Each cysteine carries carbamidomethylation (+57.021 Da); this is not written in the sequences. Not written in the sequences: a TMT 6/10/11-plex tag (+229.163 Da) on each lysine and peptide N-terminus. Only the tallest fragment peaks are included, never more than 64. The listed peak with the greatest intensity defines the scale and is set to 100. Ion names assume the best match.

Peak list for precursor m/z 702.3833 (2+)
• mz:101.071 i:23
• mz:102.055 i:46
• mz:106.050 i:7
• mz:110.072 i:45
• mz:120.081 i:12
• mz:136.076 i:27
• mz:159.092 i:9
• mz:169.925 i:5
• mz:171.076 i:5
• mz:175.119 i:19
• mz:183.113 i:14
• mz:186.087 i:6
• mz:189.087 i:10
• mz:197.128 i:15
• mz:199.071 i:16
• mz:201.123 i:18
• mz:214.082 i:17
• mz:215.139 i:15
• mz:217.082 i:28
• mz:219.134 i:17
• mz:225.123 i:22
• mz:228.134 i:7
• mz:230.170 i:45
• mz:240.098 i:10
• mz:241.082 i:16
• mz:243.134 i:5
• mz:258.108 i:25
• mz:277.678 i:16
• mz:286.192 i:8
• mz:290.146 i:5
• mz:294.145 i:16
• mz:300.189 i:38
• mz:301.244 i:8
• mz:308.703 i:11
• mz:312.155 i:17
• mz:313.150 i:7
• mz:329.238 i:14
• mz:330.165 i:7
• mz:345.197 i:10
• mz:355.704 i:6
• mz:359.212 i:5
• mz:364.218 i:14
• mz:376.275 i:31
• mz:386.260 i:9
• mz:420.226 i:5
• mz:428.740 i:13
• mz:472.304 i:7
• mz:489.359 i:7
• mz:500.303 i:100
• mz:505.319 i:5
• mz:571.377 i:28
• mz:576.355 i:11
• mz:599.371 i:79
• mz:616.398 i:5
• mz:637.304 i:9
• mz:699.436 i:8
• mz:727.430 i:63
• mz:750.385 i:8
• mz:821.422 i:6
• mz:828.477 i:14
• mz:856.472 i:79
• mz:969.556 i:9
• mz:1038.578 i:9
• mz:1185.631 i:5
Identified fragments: y1 +S at 106.05; y2 +L at 219.13; b1 +V at 329.24; b2 +G at 386.26; b3 +N at 500.30; b4 +V at 599.37; b5 +Q at 727.43; b6 +E at 856.47; b7 +L at 969.56; b9 +SE at 1185.63; y2-H2O at 201.12; y3-H2O at 330.17; b8-H2O at 1038.58; a1 at 301.24; a3 at 472.30; a4 at 571.38; a5 at 699.44; a6 at 828.48; immonium Q at 101.07; immonium E at 102.06; tag ion at 230.17
Putative peptide: VGNVQELSELS (prob. 99%)
PTMs: only the fixed ones | Error: +1.0 ppm | Share of listed intensity explained: 51% | Source protein: Collagen alpha-3(VI) chain (COL6A3, P12111) | Organism: Homo sapiens | Precursor neutral mass: 1402.752 Da | Cleavage: one end was not made by the enzyme

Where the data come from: The origin of the sample is Homo sapiens. The sample was digested using trypsin. Measured on Q Exactive (HCD).